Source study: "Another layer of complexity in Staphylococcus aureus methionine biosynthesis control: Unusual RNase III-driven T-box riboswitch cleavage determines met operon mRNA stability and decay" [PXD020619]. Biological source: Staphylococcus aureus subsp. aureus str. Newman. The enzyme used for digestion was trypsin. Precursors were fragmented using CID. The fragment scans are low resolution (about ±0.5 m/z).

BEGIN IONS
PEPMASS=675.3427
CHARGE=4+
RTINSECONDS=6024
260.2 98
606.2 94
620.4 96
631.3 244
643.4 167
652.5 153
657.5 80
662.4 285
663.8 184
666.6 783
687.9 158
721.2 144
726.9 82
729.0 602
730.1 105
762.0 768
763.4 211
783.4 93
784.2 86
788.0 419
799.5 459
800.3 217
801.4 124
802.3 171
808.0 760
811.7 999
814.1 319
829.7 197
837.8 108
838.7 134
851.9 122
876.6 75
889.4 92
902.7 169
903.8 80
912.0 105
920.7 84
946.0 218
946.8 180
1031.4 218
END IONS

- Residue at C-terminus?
  Lysine, K.

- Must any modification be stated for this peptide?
  No.

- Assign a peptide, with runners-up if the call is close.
  EHASNVGISTHLETAAGFLMDKEIK, confident

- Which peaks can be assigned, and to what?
  260.2 -> y2; 631.3 -> y17³⁺; 662.4 -> y12²⁺; 726.9 -> y13²⁺; 763.4 -> y6; 783.4 -> y14²⁺; 788.0 -> y22³⁺; 811.7 -> y23³⁺; 814.1 -> b23³⁺; 838.7 -> b17²⁺; 876.6 -> y7; 902.7 -> y16²⁺; 912.0 -> b18²⁺; 946.0 -> y17²⁺; 1031.4 -> y19²⁺

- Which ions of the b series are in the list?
  b17, b18 and b23.